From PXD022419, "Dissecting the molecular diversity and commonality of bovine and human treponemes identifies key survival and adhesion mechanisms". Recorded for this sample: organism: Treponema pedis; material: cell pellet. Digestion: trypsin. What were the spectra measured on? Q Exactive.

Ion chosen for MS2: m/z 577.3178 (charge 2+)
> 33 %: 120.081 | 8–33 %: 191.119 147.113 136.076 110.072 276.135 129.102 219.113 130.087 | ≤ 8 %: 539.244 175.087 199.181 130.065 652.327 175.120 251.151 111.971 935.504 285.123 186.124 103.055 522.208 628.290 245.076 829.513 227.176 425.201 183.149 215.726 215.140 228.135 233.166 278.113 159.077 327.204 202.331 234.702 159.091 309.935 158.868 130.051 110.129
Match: AFGLIINYDK
Est. probability: 0.99
Other possibilities: n/a
Mods: none
Precursor mass error: +2.7 ppm
Bond coverage: 6 of 9
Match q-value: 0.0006
Residues the ladder does not order: A1-F2, Y8-D9
What each peak is: 120.081 F immonium, 129.102 y1-H2O, 130.087 y1-NH3, 136.076 Y immonium, 147.113 y1, 191.119 a2, 199.181 internal LI-CO, 219.113 b2, 227.176 internal LI, 228.135 internal IN, 276.135 b3, 278.113 internal NY, 425.201 y3, 539.244 y4, 652.327 y5, 935.504 y8